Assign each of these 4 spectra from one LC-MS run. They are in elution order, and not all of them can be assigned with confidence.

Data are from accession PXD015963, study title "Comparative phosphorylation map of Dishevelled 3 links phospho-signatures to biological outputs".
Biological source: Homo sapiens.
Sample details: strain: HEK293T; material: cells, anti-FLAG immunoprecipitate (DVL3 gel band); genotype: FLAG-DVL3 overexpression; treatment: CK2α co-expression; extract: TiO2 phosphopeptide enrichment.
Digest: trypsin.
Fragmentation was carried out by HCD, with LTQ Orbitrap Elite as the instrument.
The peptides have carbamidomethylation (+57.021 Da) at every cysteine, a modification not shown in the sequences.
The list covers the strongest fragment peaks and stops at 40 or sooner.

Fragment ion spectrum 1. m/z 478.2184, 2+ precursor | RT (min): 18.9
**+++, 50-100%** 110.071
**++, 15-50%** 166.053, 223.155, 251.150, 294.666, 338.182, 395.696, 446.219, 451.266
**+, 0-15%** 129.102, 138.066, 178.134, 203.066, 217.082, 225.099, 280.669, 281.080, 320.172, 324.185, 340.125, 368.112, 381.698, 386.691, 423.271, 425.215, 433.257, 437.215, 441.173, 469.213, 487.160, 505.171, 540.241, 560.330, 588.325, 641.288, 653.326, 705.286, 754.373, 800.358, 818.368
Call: QNM[+15.9949]DIYR
Estimated confidence: tentative
Other candidates: none in contention
Peak labels: 338.182 [y2], 451.266 [y3], 446.219 [precursor-CH4SO(2+)], 505.171 [b4], 433.257 [y3-H2O], 441.173 [b4-CH4SO], 320.172 [y2-H2O], 469.213 [precursor-H2O(2+)], 225.099 [b2-H2O], 487.160 [b4-H2O]

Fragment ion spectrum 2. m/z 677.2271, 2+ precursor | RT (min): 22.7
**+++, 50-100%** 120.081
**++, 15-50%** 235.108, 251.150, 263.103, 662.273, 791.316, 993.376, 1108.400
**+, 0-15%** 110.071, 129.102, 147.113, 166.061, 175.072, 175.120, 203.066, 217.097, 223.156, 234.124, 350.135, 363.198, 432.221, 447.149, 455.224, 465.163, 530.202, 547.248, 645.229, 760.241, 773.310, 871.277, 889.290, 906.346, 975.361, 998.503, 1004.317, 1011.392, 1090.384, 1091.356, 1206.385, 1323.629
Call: FDSDEDDS[+79.9663]TSR
Estimated confidence: fair
Other candidates: FDSDEDDSTS[+79.9663]R (speculative); FDSDEDDST[+79.9663]SR (speculative)
The doubt is over which residue is modified.
Peak labels (first sequence): 120.081 [imm. F], 993.376 [y9-H3PO4], 235.108 [a2], 1108.400 [y10-H3PO4], 263.103 [b2], 662.273 [y6-H3PO4], 791.316 [y7-H3PO4], 1091.356 [y9], 547.248 [y5-H3PO4], 906.346 [y8-H3PO4], 1206.385 [y10], 203.066 [int(DS)], 1004.317 [y8], 432.221 [y4-H3PO4], 889.290 [y7], 363.198 [y3], 760.241 [y6], 175.072 [int(DS-CO)], 530.202 [y4], 871.277 [y7-H2O], 350.135 [b3], 175.120 [y1], 465.163 [b4], 645.229 [y5], 447.149 [b4-H2O]

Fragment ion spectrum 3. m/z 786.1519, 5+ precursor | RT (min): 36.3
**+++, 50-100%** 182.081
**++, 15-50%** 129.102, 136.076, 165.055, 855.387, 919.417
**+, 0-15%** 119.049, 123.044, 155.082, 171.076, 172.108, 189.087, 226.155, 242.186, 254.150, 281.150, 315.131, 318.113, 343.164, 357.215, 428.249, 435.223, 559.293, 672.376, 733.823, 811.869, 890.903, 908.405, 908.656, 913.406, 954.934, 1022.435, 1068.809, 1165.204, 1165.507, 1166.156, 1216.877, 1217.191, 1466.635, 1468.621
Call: unknown

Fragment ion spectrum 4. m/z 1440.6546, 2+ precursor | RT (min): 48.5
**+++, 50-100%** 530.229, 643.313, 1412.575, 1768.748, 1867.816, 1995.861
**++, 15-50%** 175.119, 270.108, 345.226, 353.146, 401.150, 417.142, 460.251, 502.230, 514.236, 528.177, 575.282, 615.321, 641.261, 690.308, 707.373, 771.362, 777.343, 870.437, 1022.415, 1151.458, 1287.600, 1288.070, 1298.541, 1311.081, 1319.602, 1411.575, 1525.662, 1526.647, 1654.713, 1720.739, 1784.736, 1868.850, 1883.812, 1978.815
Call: IEPGDM[+15.9949]LLQVNEINFENMSN[+0.9840]DDAVR
Estimated confidence: fair
Other candidates: IEP[+15.9949]GDMLLQVNEINFENMSN[+0.9840]DDAVR (speculative)
The doubt is over which residue is modified.
Peak labels (first sequence): 1768.748 [y15], 1867.816 [y16], 1995.861 [y17], 1412.575 [y12], 530.229 [int(PGDM[+15.9949]L)], 643.313 [int(PGDM[+15.9949]LL)], 417.142 [int(PGDM[+15.9949])], 575.282 [y5], 1319.602 [y23(2+)], 345.226 [y3], 1287.600 [y23-CH4SO(2+)], 270.108 [int(PGD)], 1525.662 [y13], 460.251 [y4], 1654.713 [y14], 175.119 [y1], 1298.541 [y11], 690.308 [y6], 1978.815 [y17-NH3], 777.343 [y7], 1022.415 [y9], 1311.081 [y23-NH3(2+)], 1151.458 [y10], 641.261 [b6-H2O]